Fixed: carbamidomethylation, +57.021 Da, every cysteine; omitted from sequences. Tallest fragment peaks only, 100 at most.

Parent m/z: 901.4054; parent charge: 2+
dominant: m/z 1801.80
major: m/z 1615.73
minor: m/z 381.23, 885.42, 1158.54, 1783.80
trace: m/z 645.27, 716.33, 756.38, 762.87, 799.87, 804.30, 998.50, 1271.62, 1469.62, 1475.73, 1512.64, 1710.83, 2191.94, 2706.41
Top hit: GEPSCLCIESCKPHK [99%]
Mods: only the fixed ones; Elemental formula: C73H120N22O25S3; Calculated monoisotopic mass: 1800.7957 Da; Error: +0.3 ppm; Share of listed intensity explained: 88%; Observed mass: 1800.796 Da
Peak labels:
381.23  y3+
716.33  y11++
756.38  y6+
804.30  b7+
885.42  y7+
998.50  y8+
1158.54  y9+
1271.62  y10+
1615.73  y13+
1801.80  prec+

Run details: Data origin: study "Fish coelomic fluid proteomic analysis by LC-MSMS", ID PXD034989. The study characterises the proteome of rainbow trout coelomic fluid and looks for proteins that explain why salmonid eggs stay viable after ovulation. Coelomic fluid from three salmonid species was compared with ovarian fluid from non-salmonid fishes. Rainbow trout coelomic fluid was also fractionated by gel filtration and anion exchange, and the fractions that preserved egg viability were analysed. For digestion, trypsin was used. These spectra were measured on timsTOF Pro.